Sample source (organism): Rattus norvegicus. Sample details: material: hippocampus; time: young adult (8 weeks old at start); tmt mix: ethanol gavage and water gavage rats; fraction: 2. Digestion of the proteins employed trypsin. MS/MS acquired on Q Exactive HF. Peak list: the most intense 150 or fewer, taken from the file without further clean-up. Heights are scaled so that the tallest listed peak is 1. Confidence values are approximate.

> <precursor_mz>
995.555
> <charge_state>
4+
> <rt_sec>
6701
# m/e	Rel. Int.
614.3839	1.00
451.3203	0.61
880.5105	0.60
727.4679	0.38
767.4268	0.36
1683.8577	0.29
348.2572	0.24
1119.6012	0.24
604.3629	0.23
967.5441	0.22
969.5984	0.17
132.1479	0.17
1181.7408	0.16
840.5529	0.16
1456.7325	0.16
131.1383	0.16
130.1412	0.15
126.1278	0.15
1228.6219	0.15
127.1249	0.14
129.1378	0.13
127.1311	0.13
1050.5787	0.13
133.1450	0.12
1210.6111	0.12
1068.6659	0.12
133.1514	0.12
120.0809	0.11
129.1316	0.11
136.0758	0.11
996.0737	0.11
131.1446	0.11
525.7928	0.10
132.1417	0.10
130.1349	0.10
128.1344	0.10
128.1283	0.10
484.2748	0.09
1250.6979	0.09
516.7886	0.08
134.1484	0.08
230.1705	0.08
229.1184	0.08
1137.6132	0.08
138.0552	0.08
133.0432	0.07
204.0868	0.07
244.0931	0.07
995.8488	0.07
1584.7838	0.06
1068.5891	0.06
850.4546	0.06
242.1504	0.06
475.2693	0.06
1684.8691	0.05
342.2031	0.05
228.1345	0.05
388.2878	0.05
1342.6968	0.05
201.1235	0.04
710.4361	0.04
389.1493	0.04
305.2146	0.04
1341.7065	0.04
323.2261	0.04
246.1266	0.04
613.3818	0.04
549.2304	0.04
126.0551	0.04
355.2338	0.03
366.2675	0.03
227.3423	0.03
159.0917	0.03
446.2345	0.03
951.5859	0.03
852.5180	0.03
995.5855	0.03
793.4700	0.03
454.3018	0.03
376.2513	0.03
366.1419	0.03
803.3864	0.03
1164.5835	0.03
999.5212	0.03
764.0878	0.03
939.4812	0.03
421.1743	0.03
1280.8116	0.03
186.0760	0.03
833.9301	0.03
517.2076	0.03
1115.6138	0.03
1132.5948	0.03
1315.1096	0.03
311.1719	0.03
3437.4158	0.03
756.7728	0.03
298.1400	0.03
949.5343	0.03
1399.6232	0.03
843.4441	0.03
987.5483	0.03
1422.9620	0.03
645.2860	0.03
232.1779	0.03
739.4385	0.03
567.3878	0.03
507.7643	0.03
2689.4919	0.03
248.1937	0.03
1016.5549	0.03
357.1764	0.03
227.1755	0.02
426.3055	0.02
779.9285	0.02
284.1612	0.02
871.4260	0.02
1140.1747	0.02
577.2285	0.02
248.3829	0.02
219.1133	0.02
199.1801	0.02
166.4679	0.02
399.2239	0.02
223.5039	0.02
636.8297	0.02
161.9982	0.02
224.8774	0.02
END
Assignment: [+304.2071]-ALDYLSTC[+57.0215]IDQVQTFGDILQLVIVELIYK[+304.2071]
Confidence: 99%
Mods: a TMTpro tag on the N-terminus, carbamidomethylation on C8 and a TMTpro tag on K29
Molecular formula: C171[13C]14H298N36[15N]4O53S
Calculated mass: 3978.1925 Da
Explained intensity: 76%
Bonds covered: 19 of 28
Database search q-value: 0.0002
Protein match: Coatomer subunit beta (Copb1, P23514)
Taxon: Rattus norvegicus
Neutral mass: 3978.191 Da
Matched peaks:
- 451.32: y1+
- 614.38: y2+
- 727.47: y3+
- 840.55: y4+
- 969.60: y5+
- 1068.67: y6+
- 1181.74: y7+
- 1280.81: y8+
- 376.25: b1+
- 604.36: b3+
- 767.43: b4+
- 880.51: b5+
- 967.54: b6+
- 1068.59: b7+
- 1228.62: b8+
- 1341.71: b9+
- 1456.73: b10+
- 1584.78: b11+
- 1683.86: b12+
- 710.44: y3-NH3+
- 951.59: y5-H2O+
- 1140.17: y17-NH3++
- 949.53: b6-H2O+
- 1050.58: b7-H2O+
- 1210.61: b8-H2O+
- 348.26: a1+
- 852.52: a5+
- 199.18: internal-IL-CO
- 201.12: internal-LS
- 227.18: internal-IL
- 228.13: internal-QV
- 229.12: internal-LD
- 242.15: internal-LQ
- 244.09: internal-DQ
- 342.20: internal-DIL
- 355.23: internal-ILQ
- 357.18: internal-IDQ
- 389.15: internal-C[+57.0215]ID
- 399.22: internal-GDIL
- 421.17: internal-TFGD
- 454.30: internal-LQLV
- 517.21: internal-C[+57.0215]IDQ
- 120.08: imm F
- 133.04: imm C(cam)
- 136.08: imm Y
- 305.21: cleaved tag
- 126.13: tag reporter
- 127.12: tag reporter
- 127.13: tag reporter
- 128.13: tag reporter
- 128.13: tag reporter
- 129.13: tag reporter
- 129.14: tag reporter
- 130.13: tag reporter
- 130.14: tag reporter
- 131.14: tag reporter
- 131.14: tag reporter
- 132.14: tag reporter
- 132.15: tag reporter
- 133.15: tag reporter
- 133.15: tag reporter
- 134.15: tag reporter
- 1684.87: b12+ isotope